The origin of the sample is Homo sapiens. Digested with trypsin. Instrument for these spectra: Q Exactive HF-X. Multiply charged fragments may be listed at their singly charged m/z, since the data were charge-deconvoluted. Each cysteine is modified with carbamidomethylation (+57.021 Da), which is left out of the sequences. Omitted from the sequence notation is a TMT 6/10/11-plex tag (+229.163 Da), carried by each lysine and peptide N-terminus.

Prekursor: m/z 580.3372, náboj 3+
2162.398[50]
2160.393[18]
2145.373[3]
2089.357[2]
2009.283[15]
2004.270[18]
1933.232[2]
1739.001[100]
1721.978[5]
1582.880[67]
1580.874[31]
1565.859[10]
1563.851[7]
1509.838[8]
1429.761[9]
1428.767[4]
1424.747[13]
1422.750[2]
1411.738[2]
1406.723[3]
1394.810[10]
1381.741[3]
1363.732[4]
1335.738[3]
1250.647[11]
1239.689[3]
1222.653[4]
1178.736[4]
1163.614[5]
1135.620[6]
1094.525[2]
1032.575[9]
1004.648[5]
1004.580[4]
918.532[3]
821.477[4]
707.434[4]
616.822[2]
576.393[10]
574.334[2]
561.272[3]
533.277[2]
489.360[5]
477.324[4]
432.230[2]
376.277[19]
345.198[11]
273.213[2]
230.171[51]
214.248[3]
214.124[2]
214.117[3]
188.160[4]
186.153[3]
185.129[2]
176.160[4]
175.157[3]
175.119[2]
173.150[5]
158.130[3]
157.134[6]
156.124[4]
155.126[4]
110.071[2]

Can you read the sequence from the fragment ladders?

The precursor m/z of 580.3372 at charge 3+ translates to a neutral mass of 1737.990 Da.

y ladder from the C-terminus, baseline water + proton = 19.018:
y1 376.277: +357.259 = K(+229.16)
y2 489.360: +113.083 = L/I
y3 576.393: +87.033 = S
y4 707.434: +131.041 = M
y5 821.477: +114.043 = N
y6 1178.736: +357.259 = K(+229.16)
y8 1394.810: +216.074 = perhaps D + T, or E + S (order unknown)
Step from the last y ion to MH+: 344.19 = D with the terminal +229.16

Beginning at a proton (1.007), read the b ions from the N-terminus:
b1 345.198: +344.191 = D with the terminal +229.16
b2 432.230: +87.032 = S
b3 561.272: +129.042 = E
b4 918.532: +357.260 = K(+229.16)
b5 1032.575: +114.043 = N
b6 1163.614: +131.039 = M
b7 1250.647: +87.033 = S
b8 1363.732: +113.085 = L/I
The whole peptide (MH+ - H2O) lies 357.25 above the last b ion, matching K(+229.16)

The spectrum is assigned to DSEKNMSIK, calculated mass 1737.990 Da. The ladders do not distinguish L from I.

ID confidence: very strong, 99%
Assignments: y1 = 376.28, y2 = 489.36, y3 = 576.39, y4 = 707.43, y5 = 821.48, y6 = 1178.74, y8 = 1394.81, b1 = 345.20, b2 = 432.23, b3 = 561.27, b4 = 918.53, b5 = 1032.58, b6 = 1163.61, b7 = 1250.65, b8 = 1363.73, b7-H2O++ = 616.82, a3 = 533.28, a5 = 1004.58, a6 = 1135.62, a7 = 1222.65, a8 = 1335.74, precursor-H2O+++ = 574.33, precursor = 1739.00, whole tag = 230.17